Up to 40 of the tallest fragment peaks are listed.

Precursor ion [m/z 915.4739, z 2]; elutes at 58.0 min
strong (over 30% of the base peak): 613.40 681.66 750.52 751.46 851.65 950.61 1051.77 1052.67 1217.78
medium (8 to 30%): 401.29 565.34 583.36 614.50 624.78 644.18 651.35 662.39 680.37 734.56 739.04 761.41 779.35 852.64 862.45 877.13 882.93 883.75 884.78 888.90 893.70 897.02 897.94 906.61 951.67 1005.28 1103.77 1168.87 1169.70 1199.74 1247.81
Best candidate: [-17.0265]-QIEDGGPVTVTHPDIIR 0.99
Modifications: cyclisation to pyroglutamate on the N-terminus | Elemental formula: C80H128N22O27 | Calculated monoisotopic mass: 1828.9319 Da | Mass error: +0.7 ppm | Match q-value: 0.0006
Labelled peaks:
| m/z | ion |
|---|---|
| 401.29 | y3 |
| 565.34 | b6-18 |
| 583.36 | b6 |
| 613.40 | y5 |
| 614.50 | y5 iso1 |
| 624.78 | y11^2 |
| 662.39 | b7-18 |
| 680.37 | b7 |
| 681.66 | y13^2 |
| 739.04 | y14^2 |
| 750.52 | y6 |
| 751.46 | y6 iso1 |
| 761.41 | b8-18 |
| 779.35 | b8 |
| 851.65 | y7 |
| 852.64 | y7 iso1 |
| 862.45 | b9-18 |
| 906.61 | precursor-18^2 |
| 950.61 | y8 |
| 951.67 | y8 iso1 |
| 1051.77 | y9 |
| 1052.67 | y9 iso1 |
| 1199.74 | b12-18 |
| 1217.78 | b12 |
| 1247.81 | y11 |

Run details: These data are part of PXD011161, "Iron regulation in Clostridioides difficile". The sample material stems from Clostridioides difficile 050-P50-2011. Proteins were proteolysed with trypsin. Fragmentation by CID; spectra measured on LTQ Orbitrap Elite. Fragments were measured at unit resolution, so match them within 0.5 m/z.